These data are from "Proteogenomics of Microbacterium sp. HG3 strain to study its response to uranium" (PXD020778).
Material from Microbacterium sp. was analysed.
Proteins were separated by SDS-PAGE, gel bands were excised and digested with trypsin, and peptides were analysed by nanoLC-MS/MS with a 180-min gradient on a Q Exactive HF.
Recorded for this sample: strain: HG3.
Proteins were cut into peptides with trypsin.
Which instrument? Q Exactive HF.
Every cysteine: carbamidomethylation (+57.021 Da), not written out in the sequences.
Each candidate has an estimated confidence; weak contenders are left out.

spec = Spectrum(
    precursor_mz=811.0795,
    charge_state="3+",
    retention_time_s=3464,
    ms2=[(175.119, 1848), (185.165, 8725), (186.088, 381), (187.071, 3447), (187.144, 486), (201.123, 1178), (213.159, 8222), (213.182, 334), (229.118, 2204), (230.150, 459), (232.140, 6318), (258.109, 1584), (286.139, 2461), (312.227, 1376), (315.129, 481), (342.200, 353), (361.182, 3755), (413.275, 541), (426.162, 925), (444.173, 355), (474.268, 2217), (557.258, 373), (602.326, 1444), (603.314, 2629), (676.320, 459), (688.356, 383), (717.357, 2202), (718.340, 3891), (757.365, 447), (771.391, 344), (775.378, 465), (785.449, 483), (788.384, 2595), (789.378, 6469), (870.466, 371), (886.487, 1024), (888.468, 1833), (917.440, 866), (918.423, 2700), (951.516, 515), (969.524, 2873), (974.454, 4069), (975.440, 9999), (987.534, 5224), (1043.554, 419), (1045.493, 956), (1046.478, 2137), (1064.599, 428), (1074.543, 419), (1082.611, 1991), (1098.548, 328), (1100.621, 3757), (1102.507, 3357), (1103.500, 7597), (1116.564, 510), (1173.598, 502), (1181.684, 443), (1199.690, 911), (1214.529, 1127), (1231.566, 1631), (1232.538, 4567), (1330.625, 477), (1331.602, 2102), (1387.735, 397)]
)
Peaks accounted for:
y(9)+ 975.440
a(2)+ 185.165
b(2)+ 213.159
y(11)+ 1103.500
y(7)+ 789.378
y(2)+ 232.140
b(9)+ 987.534
y(12)+ 1232.538
y(6)+ 718.340
b(10)+ 1100.621
y(3)+ 361.182
int. EG 187.071
b(9)-H2O+ 969.524
y(8)+ 918.423
y(5)+ 603.314
int. VEG 286.139
y(4)+ 474.268
int. VE 229.118
y(10)+ 1046.478
y(13)+ 1331.602
b(10)-H2O+ 1082.611
y(1)+ 175.119
int. EGA 258.109
b(3)+ 312.227
int. VT 201.123
y(12)-H2O+ 1214.529
b(8)+ 886.487
b(11)+ 1199.690
b(4)+ 413.275
b(7)+ 785.449
int. EGAG 315.129
int. TK 230.150
b(11)-H2O+ 1181.684
int. GAG 186.088
int. IVE 342.200
Candidates, best first:
1) VIVTKDETTIVEGAGEADQ[Deamidated]IEGR [fairly high, 90%]
Mods: deamidation on Q19; Formula: C102H171N27O41; Monoisotopic mass: 2430.2126 Da; Precursor mass error: +1.7 ppm; Share of listed intensity explained: 79%; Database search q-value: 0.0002; Measured neutral mass: 2430.217 Da; Residues the ladder does not order: V1-I2, K5-E7